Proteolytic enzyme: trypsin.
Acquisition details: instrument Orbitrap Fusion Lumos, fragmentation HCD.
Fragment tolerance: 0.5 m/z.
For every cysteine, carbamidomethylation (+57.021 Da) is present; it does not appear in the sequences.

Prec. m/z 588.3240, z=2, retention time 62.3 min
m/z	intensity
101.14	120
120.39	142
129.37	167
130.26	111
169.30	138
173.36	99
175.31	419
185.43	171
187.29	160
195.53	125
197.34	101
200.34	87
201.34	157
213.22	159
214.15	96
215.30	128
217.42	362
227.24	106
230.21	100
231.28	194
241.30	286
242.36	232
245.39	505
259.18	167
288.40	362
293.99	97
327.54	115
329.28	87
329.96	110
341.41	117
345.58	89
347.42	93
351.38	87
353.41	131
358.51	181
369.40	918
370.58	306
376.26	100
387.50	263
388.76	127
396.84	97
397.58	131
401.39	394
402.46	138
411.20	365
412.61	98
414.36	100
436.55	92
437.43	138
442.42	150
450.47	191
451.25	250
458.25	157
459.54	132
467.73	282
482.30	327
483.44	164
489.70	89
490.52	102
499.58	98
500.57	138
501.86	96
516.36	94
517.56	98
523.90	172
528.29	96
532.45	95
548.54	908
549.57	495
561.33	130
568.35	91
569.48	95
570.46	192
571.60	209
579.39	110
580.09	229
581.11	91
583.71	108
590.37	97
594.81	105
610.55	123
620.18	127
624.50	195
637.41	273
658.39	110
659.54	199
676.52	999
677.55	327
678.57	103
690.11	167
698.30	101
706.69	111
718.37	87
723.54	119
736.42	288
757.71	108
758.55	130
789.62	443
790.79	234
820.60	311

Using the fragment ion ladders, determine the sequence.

The 2+ precursor ion, m/z 588.3240, has neutral mass 1174.633 Da.

We read the y series from the C-terminus, starting from water plus a proton (19.018):
y1 175.31: +156.29 = R
y2 288.40: +113.09 = L/I
y3 401.39: +112.99 = L/I
y4 548.54: +147.15 = F
y5 676.52: +127.98 = K/Q
y6 789.62: +113.10 = L/I
What is left from the last y ion to MH+: 386.02 = a gap of unknown composition

These steps get as far as {386.02}L(K/Q)FLLR, leaving the gaps open. Mass does not tell L from I, so L stands for either.

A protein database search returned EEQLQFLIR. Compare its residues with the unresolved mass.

Gap 386.02 -> EEQ (386.144)
Its calculated mass is 1174.635 Da, and the precursor gives 1174.633.

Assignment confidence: almost certain
Matched peaks:
y(1): 175.31
a(2): 231.28
b(2)-H2O: 241.30
b(2): 259.18
y(2): 288.40
b(3)-H2O: 369.40
b(3)-H2O isotope: 370.58
y(3): 401.39
y(3) isotope: 402.46
y(4): 548.54
prec-H2O^2: 579.39
y(5): 676.52
y(5) isotope: 677.55
b(6)-NH3: 758.55
y(6): 789.62
y(6) isotope: 790.79